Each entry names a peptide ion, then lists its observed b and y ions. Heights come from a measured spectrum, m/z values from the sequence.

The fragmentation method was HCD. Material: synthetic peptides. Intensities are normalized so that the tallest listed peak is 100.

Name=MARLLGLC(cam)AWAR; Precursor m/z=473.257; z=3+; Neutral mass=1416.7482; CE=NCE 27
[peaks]
- 175.119 | 15 y(1)
- 203.085 | 1 b(2)
- 216.621 | 3 y(3)++
- 236.639 | 1 b(4)++
- 246.156 | 19 y(2)
- 252.140 | 3 y(4)++
- 293.181 | 1 b(5)++
- 321.691 | 5 b(6)++
- 332.155 | 23 y(5)++
- 359.186 | 5 b(3)
- 378.233 | 4 b(7)++
- 388.697 | 2 y(6)++
- 432.235 | 62 y(3)
- 458.249 | 3 b(8)++
- 472.270 | 5 b(4)
- 473.750 | 2 y(8)++
- 503.272 | 100 y(4)
- 530.292 | 1 y(9)++
- 585.354 | 12 b(5)
- 608.343 | 9 y(10)++
- 642.376 | 86 b(6)
- 643.861 | 36 y(11)++
- 663.303 | 98 y(5)
- 755.460 | 60 b(7)
- 776.387 | 4 y(6)
- 833.409 | 11 y(7)
- 915.490 | 6 b(8)
- 986.527 | 5 b(9)

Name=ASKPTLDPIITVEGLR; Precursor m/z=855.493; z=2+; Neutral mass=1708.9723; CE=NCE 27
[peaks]
- 159.076 | 1 b(2)
- 175.119 | 3 y(1)
- 287.171 | 16 b(3)
- 345.224 | 8 y(3)
- 384.224 | 3 b(4)
- 474.267 | 3 y(4)
- 485.272 | 3 b(5)
- 499.306 | 2 y(9)++
- 573.336 | 2 y(5)
- 598.356 | 13 b(6)
- 674.383 | 11 y(6)
- 712.411 | 64 y(13)++
- 713.383 | 39 b(7)
- 768.438 | 1 b(15)++
- 776.459 | 38 y(14)++
- 787.467 | 6 y(7)
- 810.436 | 1 b(8)
- 819.975 | 4 y(15)++
- 900.551 | 2 y(8)
- 923.520 | 2 b(9)
- 997.604 | 100 y(9)
- 1036.604 | 3 b(10)
- 1112.631 | 38 y(10)
- 1137.651 | 1 b(11)
- 1225.715 | 10 y(11)
- 1326.763 | 11 y(12)
- 1365.762 | 1 b(13)
- 1423.816 | 98 y(13)

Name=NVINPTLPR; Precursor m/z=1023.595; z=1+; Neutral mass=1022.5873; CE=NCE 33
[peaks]
- 175.119 | 23 y(1)
- 214.119 | 48 b(2)
- 272.172 | 100 y(2)
- 327.203 | 50 b(3)
- 385.256 | 48 y(3)
- 441.246 | 90 b(4)
- 583.356 | 96 y(5)
- 639.346 | 37 b(6)
- 697.399 | 27 y(6)
- 752.430 | 59 b(7)

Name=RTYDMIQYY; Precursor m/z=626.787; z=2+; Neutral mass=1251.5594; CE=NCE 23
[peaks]
- 182.081 | 30 y(1)
- 345.145 | 43 y(2)
- 390.689 | 13 b(6)++
- 454.718 | 15 b(7)++
- 473.203 | 7 y(3)
- 536.246 | 16 b(4)
- 536.250 | 16 b(8)++
- 667.287 | 19 b(5)
- 780.371 | 32 b(6)
- 908.429 | 100 b(7)
- 1071.493 | 26 b(8)

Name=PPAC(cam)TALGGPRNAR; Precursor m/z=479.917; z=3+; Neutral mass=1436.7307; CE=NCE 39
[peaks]
- 175.119 | 27 y(1)
- 195.113 | 6 b(2)
- 246.156 | 3 y(2)
- 266.150 | 3 b(3)
- 307.180 | 2 y(5)++
- 335.691 | 1 y(6)++
- 360.199 | 4 y(3)
- 364.202 | 5 y(7)++
- 420.744 | 5 y(8)++
- 426.181 | 1 b(4)
- 456.262 | 11 y(9)++
- 506.786 | 27 y(10)++
- 527.228 | 1 b(5)
- 586.801 | 67 y(11)++
- 598.265 | 4 b(6)
- 622.320 | 100 y(12)++
- 670.846 | 80 y(13)++
- 727.396 | 4 y(7)
- 840.480 | 2 y(8)
- 911.517 | 2 y(9)
- 1012.565 | 2 y(10)

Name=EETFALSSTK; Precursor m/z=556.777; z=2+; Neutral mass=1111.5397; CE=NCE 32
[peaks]
- 147.113 | 7 y(1)
- 248.160 | 11 y(2)
- 259.092 | 17 b(2)
- 335.193 | 17 y(3)
- 360.140 | 4 b(3)
- 377.211 | 3 y(7)++
- 422.225 | 56 y(4)
- 427.735 | 2 y(8)++
- 535.309 | 56 y(5)
- 578.246 | 1 b(5)
- 606.346 | 100 y(6)
- 691.330 | 1 b(6)
- 753.414 | 39 y(7)
- 854.462 | 43 y(8)
- 983.504 | 2 y(9)

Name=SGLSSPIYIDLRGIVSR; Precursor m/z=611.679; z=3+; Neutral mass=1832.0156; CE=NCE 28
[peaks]
- 145.061 | 3 b(2)
- 175.119 | 1 y(1)
- 258.145 | 12 b(3)
- 262.151 | 1 y(2)
- 345.177 | 5 b(4)
- 400.759 | 14 y(7)++
- 432.209 | 2 b(5)
- 458.272 | 2 y(8)++
- 514.814 | 2 y(9)++
- 531.325 | 1 y(5)
- 596.346 | 7 y(10)++
- 652.888 | 4 y(11)++
- 701.414 | 93 y(12)++
- 736.909 | 1 b(14)++
- 744.930 | 48 y(13)++
- 788.446 | 100 y(14)++
- 800.510 | 2 y(7)
- 844.988 | 6 y(15)++
- 873.499 | 3 y(16)++

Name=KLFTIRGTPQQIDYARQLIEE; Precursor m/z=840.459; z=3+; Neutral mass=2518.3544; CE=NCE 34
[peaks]
- 148.060 | 51 y(1)
- 242.186 | 37 b(2)
- 277.103 | 19 y(2)
- 380.247 | 2 b(6)++
- 389.255 | 13 b(3)
- 390.187 | 7 y(3)
- 459.282 | 11 b(8)++
- 490.302 | 5 b(4)
- 503.271 | 1 y(4)
- 507.808 | 6 b(9)++
- 571.838 | 35 b(10)++
- 603.386 | 2 b(5)
- 635.867 | 40 b(11)++
- 692.409 | 7 b(12)++
- 749.922 | 12 b(13)++
- 759.488 | 6 b(6)
- 787.431 | 13 y(6)
- 801.910 | 3 y(13)++
- 831.454 | 2 b(14)++
- 858.468 | 22 y(7)
- 917.557 | 19 b(8)
- 945.023 | 24 b(16)++
- 958.995 | 7 y(16)++
- 1009.053 | 19 b(17)++
- 1015.537 | 13 y(17)++
- 1021.531 | 63 y(8)
- 1065.595 | 28 b(18)++
- 1122.137 | 17 b(19)++
- 1136.558 | 63 y(9)
- 1139.595 | 100 y(19)++
- 1142.668 | 25 b(10)
- 1186.658 | 9 b(20)++
- 1196.137 | 49 y(20)++
- 1249.642 | 26 y(10)
- 1270.727 | 5 b(11)
- 1377.701 | 6 y(11)

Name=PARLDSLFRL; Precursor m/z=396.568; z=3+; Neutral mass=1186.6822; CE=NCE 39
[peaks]
- 132.102 | 6 y(1)
- 163.103 | 10 b(3)++
- 169.097 | 12 b(2)
- 277.158 | 26 b(5)++
- 288.203 | 16 y(2)
- 320.674 | 2 b(6)++
- 325.198 | 21 b(3)
- 435.271 | 100 y(3)
- 438.282 | 5 b(4)
- 510.303 | 3 y(8)++
- 545.822 | 33 y(9)++
- 548.355 | 18 y(4)
- 553.309 | 48 b(5)
- 635.388 | 43 y(5)
- 640.341 | 14 b(6)
- 750.414 | 30 y(6)
- 753.425 | 3 b(7)
- 863.499 | 13 y(7)